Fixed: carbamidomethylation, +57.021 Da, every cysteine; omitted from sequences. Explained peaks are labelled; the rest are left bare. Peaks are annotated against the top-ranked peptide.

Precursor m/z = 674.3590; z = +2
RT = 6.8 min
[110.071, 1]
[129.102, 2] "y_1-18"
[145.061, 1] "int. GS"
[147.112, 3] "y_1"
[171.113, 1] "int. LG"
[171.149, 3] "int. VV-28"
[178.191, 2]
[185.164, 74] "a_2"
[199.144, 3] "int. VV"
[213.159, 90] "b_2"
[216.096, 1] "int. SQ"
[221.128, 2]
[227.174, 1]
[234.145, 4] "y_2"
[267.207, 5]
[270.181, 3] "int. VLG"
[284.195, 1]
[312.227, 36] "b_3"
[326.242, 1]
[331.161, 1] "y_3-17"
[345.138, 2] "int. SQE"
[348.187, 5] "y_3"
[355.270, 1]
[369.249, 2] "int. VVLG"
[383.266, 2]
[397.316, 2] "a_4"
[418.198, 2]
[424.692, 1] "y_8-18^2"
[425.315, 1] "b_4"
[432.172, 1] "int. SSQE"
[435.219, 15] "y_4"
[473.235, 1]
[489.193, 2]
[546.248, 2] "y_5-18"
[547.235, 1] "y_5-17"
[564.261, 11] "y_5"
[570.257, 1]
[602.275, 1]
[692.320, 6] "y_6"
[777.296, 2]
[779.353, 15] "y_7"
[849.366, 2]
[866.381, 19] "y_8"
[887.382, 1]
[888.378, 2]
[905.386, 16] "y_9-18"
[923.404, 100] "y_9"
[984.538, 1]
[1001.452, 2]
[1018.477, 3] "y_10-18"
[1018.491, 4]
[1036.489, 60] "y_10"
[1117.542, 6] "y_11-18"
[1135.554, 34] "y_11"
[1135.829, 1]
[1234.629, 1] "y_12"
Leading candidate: LVVLGSSQESNSK
Chance of being right: 0.99
Modifications: none
Theoretical neutral mass: 1346.7042 Da
Error: -0.5 ppm
Share of listed intensity explained: 93%
Bonds covered: 12 of 12
Order not fixed by the main ion series: none

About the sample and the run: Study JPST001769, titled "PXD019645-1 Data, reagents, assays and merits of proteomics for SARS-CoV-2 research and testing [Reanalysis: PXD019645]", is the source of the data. Cleavage enzyme: trypsin. The data come from Orbitrap Fusion Lumos.